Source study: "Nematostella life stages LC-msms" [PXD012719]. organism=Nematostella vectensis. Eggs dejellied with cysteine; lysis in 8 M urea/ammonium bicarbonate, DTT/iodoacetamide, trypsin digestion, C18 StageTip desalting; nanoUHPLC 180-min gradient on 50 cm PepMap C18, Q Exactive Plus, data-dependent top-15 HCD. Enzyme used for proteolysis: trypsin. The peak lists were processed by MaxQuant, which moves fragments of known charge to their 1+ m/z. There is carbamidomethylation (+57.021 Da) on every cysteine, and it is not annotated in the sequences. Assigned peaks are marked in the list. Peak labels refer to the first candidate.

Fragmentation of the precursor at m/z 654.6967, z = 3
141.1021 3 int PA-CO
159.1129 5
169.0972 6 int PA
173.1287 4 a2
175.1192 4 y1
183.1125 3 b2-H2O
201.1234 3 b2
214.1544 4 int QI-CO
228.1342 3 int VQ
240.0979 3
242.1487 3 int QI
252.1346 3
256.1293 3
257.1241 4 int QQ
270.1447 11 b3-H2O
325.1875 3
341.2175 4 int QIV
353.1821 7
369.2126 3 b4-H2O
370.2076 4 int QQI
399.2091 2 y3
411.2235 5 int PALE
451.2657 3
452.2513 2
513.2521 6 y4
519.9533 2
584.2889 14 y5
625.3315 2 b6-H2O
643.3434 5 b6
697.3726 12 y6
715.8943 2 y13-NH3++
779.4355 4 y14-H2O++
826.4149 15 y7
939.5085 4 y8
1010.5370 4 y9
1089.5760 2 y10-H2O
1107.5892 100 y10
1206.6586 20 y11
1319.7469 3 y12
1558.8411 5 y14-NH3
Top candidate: ISSVQQIVPALELANSHR
Confidence in the match: 99%
Mods: none | Elemental formula: C85H144N26O27 | Calculated monoisotopic mass: 1961.0694 Da | Share of listed intensity explained: 89% | Cleavages seen: 12 of 17 | Organism: Nematostella vectensis